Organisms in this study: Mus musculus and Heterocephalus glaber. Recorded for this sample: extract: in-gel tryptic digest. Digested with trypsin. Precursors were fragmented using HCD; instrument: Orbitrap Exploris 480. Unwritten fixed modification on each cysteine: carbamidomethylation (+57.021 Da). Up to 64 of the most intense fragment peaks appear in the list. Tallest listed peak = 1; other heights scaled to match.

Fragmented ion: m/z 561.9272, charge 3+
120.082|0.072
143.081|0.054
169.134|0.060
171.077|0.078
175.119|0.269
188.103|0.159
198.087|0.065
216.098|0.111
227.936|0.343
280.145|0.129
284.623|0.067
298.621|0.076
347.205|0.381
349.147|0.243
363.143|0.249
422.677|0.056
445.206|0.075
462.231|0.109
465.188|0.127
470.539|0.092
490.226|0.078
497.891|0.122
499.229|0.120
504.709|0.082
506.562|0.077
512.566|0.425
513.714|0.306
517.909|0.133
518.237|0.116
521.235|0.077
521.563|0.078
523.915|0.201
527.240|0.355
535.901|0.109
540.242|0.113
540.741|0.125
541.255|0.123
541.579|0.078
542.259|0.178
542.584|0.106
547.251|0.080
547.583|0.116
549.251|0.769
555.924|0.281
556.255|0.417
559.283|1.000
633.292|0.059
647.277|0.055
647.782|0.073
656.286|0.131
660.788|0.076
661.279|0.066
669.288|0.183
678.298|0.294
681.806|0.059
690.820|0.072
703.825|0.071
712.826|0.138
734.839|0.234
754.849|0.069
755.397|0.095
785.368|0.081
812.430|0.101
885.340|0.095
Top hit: NTLTQEFGPVPDTAR + a calcium ion in place of two protons (+37.947 Da) (site open) (90%)
Peak labels: 120.082 immonium F | 175.119 y1+ | 188.103 a2+ | 198.087 b2-H2O+ | 216.098 b2+ | 280.145 y5++ | 347.205 y3+ | 445.206 y4-NH3+ | 462.231 y4+ | 490.226 y13+++ | 523.915 y14+++ | 541.255 b5-NH3+ | 542.259 y5-NH3+ | 555.924 p-H2O+++ | 556.255 p-NH3+++ | 559.283 y5+ | 669.288 y12-H2O++ | 678.298 y12++ | 734.839 y13++ | 755.397 y7+ | 785.368 y14++ | 812.430 y8+